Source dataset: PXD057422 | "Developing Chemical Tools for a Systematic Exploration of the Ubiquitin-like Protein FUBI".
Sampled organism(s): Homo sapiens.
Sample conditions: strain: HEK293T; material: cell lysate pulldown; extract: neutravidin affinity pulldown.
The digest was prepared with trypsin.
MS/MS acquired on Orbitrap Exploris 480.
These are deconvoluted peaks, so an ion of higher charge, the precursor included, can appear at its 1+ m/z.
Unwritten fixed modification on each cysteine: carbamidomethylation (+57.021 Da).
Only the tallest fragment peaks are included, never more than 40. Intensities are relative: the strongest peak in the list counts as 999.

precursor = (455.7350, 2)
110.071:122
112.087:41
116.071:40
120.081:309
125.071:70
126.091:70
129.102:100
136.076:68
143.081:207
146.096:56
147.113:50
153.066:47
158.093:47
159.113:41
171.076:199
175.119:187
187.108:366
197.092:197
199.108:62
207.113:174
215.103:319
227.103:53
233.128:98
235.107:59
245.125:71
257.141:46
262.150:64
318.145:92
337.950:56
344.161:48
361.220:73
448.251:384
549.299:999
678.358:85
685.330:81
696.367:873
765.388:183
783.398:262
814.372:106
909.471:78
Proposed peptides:
- (+26.02)-TSFTSVSR 85%
Theoretical neutral mass: 909.4556 Da
Share of listed intensity explained: 73%
From protein: Keratin, type II cytoskeletal 5 (KRT5, P13647)
Fragment assignments: 175.12 -> y1 +R, 262.15 -> y2 +S, 361.22 -> y3 +V, 448.25 -> y4 +S, 549.30 -> y5 +T, 696.37 -> y6 +F, 783.40 -> y7 +S, 215.10 -> b2 +(+26.02)-TS, 158.09 -> y1-NH3, 245.13 -> y2-NH3, 678.36 -> y6-H2O, 765.39 -> y7-H2O, 197.09 -> b2-H2O, 344.16 -> b3-H2O, 187.11 -> a2, 207.11 -> int. SF-CO, 235.11 -> int. SF, 112.09 -> imm(R-NH3), 120.08 -> imm(F)